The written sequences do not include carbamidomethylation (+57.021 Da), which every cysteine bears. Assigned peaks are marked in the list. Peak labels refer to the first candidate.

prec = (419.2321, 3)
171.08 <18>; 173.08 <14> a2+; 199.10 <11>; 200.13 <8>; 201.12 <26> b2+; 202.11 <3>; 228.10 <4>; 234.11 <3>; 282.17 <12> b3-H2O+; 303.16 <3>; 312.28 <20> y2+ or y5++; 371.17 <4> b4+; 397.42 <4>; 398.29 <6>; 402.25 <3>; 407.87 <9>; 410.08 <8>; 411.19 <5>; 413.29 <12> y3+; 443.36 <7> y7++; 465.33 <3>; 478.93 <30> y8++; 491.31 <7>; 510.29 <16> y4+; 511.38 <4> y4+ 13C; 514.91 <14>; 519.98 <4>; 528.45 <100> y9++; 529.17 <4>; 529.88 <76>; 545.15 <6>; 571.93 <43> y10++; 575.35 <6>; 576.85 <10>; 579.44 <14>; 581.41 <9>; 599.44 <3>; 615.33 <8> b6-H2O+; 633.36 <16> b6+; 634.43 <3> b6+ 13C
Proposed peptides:
- LSVAFDLPTHR (99%)
Modifications: none; Formula: C57H90N16O16; Calculated monoisotopic mass: 1254.6721 Da; Error: +1.9 ppm; Share of listed intensity explained: 57%; Cleavages seen: 7 of 10; Source protein: methylmalonyl-CoA mutase (H641_07687, U1GFN7); Protein positions: 113-123; Specificity: one end was not made by the enzyme; Residues whose order the peaks leave open: F5-D6, T9-R11

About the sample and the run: The sample originates from Cutibacterium granulosum DSM 20700. Digestion was done with trypsin. The measurements used Orbitrap Fusion Lumos as the mass spectrometer and CID for fragmentation. Fragment tolerance: 0.5 m/z.